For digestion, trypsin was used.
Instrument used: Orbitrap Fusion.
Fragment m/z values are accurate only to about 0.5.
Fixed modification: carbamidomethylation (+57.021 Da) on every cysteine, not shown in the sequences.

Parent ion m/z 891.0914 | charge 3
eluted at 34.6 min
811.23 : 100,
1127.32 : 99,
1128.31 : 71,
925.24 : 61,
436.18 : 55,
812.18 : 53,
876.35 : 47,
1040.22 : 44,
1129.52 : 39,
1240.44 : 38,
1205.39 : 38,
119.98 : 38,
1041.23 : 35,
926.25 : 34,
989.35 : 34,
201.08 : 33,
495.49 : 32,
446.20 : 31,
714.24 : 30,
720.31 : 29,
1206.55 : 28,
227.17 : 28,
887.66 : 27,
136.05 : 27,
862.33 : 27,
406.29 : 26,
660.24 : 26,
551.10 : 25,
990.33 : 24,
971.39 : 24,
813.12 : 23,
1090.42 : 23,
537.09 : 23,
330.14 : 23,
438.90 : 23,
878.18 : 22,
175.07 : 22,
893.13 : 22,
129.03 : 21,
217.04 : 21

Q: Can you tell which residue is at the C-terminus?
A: Arginine (R)

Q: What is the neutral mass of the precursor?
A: The expression (m/z − 1.00728) × 3 evaluates to 2670.252 Da.

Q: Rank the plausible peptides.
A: VTATM(+15.99)LDAGITDLIISDNPYDCTR (confident, 99%)

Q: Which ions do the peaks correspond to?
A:
136.05	imm. Y
175.07	y1
201.08	b2
406.29	y6^2
436.18	y3
438.90	b9^2
551.10	y4
660.24	b13^2
714.24	y5
720.31	a7
811.23	y6
812.18	y6 13C
876.35	b9
925.24	y7
926.25	y7 13C
971.39	b10-H2O
989.35	b10
990.33	b10 13C
1040.22	y8
1041.23	y8 13C
1090.42	b11
1127.32	y9
1128.31	y9 13C
1205.39	b12
1206.55	b12 13C
1240.44	y10